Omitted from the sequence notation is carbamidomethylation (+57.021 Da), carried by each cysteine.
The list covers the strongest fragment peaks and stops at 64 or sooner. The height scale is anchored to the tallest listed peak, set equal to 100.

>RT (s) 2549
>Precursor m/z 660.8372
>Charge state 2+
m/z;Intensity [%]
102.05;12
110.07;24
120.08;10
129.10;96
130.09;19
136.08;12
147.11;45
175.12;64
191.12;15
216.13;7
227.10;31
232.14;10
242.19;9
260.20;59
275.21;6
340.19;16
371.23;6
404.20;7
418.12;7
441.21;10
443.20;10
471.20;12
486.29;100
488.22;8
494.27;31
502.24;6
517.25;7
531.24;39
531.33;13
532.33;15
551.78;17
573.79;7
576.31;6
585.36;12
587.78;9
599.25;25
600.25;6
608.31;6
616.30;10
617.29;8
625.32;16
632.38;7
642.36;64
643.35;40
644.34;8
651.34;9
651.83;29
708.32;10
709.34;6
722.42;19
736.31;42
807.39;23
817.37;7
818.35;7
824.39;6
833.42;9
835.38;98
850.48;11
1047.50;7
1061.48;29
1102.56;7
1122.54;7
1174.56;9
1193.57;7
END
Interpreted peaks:
- 147.11: y1
- 260.20: y2
- 486.29: y4
- 585.36: y5
- 722.42: y6
- 850.48: y7
- 494.27: y8²⁺
- 1102.56: y9
- 551.78: y9²⁺
- 625.32: y10²⁺
- 471.20: b4
- 599.25: b5
- 736.31: b6
- 835.38: b7
- 1061.48: b9
- 531.24: b9²⁺
- 1174.56: b10
- 587.78: b10²⁺
- 129.10: y1-H2O
- 130.09: y1-NH3
- 242.19: y2-H2O
- 371.23: y3-H2O
- 817.37: b7-H2O
- 191.12: a2
- 443.20: a4
- 708.32: a6
- 807.39: a7
- 651.83: prec-H2O²⁺
- 227.10: int. PE
- 340.19: int. PEI
- 102.05: imm. E
- 110.07: imm. H
- 120.08: imm. F
Top candidate: AFDHQHVPEIK
Assignment confidence: confident, 99%
Alternatives: none found
Calculated monoisotopic mass: 1319.6622 Da
Precursor mass error: -1.8 ppm
Explained intensity: 70%
Backbone bonds with an ion: 9 of 10
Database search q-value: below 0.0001
Measured neutral mass: 1319.660 Da
Order not shown by the fragments: P8-E9

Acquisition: The digesting enzyme was trypsin. Which instrument and fragmentation? Orbitrap Exploris 480 and HCD.